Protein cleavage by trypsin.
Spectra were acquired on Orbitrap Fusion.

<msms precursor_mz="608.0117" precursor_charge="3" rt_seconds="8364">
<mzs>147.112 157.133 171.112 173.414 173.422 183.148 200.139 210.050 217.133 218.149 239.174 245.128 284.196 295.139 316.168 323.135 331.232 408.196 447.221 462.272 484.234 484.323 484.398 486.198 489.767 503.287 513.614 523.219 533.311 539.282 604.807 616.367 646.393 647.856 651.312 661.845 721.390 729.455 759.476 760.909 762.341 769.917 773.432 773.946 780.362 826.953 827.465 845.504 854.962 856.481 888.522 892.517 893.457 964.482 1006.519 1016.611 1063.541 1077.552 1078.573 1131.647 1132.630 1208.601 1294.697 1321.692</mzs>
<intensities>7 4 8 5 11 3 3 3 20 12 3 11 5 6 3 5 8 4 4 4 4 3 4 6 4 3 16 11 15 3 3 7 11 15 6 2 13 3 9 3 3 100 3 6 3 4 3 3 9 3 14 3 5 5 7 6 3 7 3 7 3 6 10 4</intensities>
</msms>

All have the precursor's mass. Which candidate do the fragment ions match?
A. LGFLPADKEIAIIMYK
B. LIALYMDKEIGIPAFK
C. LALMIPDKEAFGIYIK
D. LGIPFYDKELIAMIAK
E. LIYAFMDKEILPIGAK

LGIPFYDKELIAMIAK, choice D. b and y ions matched to peaks: 5 for A, 5 for B, 2 for C, 18 for D and 3 for E.

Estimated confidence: 0.99
Assignments: 147.112 y1 | 218.149 y2 | 331.232 y3 | 462.272 y4 | 533.311 y5 | 646.393 y6 | 759.476 y7 | 888.522 y8 | 1016.611 y9 | 1131.647 y10 | 1294.697 y11 | 647.856 y11^2+ | 721.390 y12^2+ | 769.917 y13^2+ | 513.614 y13^3+ | 854.962 y15^2+ | 171.112 b2 | 284.196 b3 | 1063.541 b9 | 200.139 y2-H2O | 760.909 y13-H2O^2+ | 217.133 int. PF-CO | 245.128 int. PF | 316.168 int. IAM | 523.219 int. PFYD | 651.312 int. PFYDK